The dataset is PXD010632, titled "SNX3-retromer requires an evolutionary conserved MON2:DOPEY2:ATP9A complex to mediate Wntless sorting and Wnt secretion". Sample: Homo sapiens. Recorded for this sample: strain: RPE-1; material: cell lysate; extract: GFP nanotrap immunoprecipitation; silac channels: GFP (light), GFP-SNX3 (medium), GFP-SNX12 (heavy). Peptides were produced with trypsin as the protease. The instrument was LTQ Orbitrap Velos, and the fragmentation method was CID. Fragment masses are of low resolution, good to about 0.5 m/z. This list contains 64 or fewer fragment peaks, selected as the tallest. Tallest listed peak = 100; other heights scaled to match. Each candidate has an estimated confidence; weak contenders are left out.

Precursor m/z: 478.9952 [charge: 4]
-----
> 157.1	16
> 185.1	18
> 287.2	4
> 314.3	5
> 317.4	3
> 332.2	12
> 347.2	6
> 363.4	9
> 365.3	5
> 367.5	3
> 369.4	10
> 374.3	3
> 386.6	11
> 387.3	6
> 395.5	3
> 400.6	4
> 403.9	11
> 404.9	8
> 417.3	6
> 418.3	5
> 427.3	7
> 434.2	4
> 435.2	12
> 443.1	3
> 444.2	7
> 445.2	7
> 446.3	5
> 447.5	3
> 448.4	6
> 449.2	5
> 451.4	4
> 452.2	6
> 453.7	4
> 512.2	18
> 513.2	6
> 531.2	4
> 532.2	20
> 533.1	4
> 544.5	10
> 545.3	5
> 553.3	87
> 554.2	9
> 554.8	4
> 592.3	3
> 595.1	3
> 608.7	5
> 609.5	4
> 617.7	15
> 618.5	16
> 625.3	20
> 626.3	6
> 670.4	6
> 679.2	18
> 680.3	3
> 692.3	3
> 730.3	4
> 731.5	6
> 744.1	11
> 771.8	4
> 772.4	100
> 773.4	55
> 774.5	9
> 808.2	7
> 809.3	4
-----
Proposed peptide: R[+10.0083]YSDFEWLK[+8.0142]NELER[+10.0083] (confidence 99%)
Molecular formula: C67[13C]18H125N13[15N]10O26
Calculated monoisotopic mass: 1911.9473 Da
Explained intensity: 32%
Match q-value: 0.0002
Protein: Sorting nexin-12 (SNX12, Q9UMY4)
Protein positions: 71-84
Species: Homo sapiens
Stretches of unproven order: R1-S3, W7-L8, K9-E11, L12-E13
Peak assignments: 185.1 is y1, 369.4 is y8(3+), 403.9 is y6(2+), 417.3 is b3, 427.3 is y3, 532.2 is b4, 533.1 is b4 iso1, 553.3 is y8(2+), 617.7 is y9(2+), 679.2 is b5, 680.3 is b5 iso1, 744.1 is b11(2+), 808.2 is b6, 809.3 is b6 iso1